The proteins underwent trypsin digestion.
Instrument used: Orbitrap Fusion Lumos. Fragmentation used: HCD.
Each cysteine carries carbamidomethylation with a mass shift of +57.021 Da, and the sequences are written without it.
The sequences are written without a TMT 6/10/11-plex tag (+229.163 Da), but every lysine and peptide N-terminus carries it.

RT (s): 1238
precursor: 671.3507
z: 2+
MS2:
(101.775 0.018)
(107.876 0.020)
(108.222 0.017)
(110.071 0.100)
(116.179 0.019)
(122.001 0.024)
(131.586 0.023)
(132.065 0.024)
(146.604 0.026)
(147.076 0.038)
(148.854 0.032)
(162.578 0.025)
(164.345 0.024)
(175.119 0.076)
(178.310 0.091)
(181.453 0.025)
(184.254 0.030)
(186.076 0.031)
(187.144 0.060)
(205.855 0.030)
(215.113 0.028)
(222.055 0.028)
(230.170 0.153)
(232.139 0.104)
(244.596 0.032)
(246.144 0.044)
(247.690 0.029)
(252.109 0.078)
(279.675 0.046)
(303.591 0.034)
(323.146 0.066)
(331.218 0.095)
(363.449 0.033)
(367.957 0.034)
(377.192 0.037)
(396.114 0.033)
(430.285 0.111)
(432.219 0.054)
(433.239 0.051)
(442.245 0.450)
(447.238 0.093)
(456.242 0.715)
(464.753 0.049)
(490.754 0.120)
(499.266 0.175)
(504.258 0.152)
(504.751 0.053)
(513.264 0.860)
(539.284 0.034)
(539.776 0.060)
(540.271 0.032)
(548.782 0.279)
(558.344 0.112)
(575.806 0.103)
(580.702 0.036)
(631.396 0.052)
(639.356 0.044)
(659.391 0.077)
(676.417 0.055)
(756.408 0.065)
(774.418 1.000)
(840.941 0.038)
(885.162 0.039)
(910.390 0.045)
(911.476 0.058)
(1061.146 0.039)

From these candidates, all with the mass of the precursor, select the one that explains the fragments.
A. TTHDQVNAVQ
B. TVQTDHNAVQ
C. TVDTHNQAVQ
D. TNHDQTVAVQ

B, sequence TVQTDHNAVQ. Matching b and y ions: 7 for A, 11 for B, 6 for C and 5 for D.

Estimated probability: 99%
Labelled peaks: 110.071 Imm-H, 147.076 y1, 230.170 whole tag, 246.144 y2, 252.109 internal-HN, 323.146 internal-HNA, 331.218 b1, 430.285 b2, 447.238 b6-18(2+), 456.242 b6(2+), 504.258 b7-18(2+), 504.751 b7-17(2+), 513.264 b7(2+), 539.776 b8-18(2+), 540.271 b8-17(2+), 548.782 b8(2+), 558.344 b3, 631.396 a4, 659.391 b4, 756.408 b5-18, 774.418 b5, 911.476 b6